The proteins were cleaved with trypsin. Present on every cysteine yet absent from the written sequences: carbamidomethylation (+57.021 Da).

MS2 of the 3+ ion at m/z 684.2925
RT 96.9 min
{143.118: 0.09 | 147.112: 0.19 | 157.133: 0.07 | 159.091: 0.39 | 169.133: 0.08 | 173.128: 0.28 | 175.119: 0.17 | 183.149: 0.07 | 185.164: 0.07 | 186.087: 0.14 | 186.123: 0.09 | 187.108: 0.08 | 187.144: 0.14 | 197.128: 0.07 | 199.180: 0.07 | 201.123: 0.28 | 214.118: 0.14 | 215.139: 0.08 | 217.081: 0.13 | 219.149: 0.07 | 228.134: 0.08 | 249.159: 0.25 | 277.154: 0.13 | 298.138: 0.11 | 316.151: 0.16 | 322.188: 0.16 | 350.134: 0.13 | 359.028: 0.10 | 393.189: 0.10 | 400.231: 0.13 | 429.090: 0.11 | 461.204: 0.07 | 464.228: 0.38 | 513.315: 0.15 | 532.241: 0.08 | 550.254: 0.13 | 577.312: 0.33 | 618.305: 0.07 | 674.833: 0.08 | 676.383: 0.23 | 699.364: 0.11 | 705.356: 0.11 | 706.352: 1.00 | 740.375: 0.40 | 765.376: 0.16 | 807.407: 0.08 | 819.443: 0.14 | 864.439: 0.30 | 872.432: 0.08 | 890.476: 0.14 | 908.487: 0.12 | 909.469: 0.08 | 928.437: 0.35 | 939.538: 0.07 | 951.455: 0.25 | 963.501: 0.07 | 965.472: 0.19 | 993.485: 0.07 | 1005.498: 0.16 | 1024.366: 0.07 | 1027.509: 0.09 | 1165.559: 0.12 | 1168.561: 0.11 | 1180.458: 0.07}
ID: ANFEGECSEVGMYLAM[Oxidation]AR - more likely than not, 80%; else ANFQ[Deamidated]GECSEVGMYLAM[Oxidation]AR - less likely, 5%
Another sequence also explains some of the peaks.
Neutral mass: 2049.856 Da
Peak identities (best match): 175.119 (y1), 186.087 (b2), 298.138 (int. SEV-H2O), 316.151 (int. SEV), 393.189 (y3), 400.231 (y4-CH4SO), 464.228 (y4), 513.315 (y5-CH4SO), 577.312 (y5), 740.375 (y6), 864.439 (y8-CH4SO), 928.437 (y8), 963.501 (y9-CH4SO), 1024.366 (b9), 1027.509 (y9), 1180.458 (b11)